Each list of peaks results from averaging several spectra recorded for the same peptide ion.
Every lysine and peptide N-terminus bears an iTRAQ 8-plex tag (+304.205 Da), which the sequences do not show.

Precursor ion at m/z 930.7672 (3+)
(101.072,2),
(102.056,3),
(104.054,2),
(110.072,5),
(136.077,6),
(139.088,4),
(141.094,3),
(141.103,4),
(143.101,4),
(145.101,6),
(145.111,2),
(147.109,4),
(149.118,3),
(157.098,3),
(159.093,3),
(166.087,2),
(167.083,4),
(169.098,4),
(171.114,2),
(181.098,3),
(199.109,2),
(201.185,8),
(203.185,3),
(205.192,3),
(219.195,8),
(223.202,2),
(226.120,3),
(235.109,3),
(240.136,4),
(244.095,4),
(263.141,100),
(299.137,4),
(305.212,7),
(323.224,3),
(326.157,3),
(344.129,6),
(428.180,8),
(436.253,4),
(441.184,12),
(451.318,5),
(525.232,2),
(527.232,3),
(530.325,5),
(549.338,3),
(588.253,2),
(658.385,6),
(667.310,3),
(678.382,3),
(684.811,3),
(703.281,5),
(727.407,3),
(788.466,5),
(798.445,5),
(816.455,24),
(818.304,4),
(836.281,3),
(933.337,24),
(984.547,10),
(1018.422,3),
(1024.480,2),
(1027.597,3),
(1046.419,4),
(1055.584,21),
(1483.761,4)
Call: PQQSAPAAPSNEPPMDFDDDIPF [highly likely, 90%]
Modified residues: only the fixed ones
Molecular formula: C116[13C]7H180N29[15N]O42S
Intensity explained: 62%
Source protein: Single-stranded DNA-binding protein (ssb, P0AGE0)
Position in protein: 156-178
Peak annotations:
- 101.072: Imm-Q
- 102.056: Imm-E
- 104.054: Imm-M
- 141.103: internal AP-CO
- 166.087: y1
- 169.098: internal AP
- 240.136: internal APA
- 244.095: internal NE
- 263.141: y2
- 299.137: internal PSN
- 305.212: cleaved tag
- 326.157: internal PPM
- 344.129: internal PMD
- 428.180: internal PSNE
- 441.184: internal PPMD
- 525.232: internal PSNEP
- 530.325: b2
- 588.253: internal PPMDF
- 658.385: b3
- 703.281: internal PPMDFD
- 727.407: b4-H2O
- 788.466: a5
- 798.445: b5-H2O
- 816.455: b5
- 984.547: b7
- 1027.597: a8
- 1055.584: b8

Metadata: The sample analysed here came from Escherichia coli. The fragmentation method was HCD.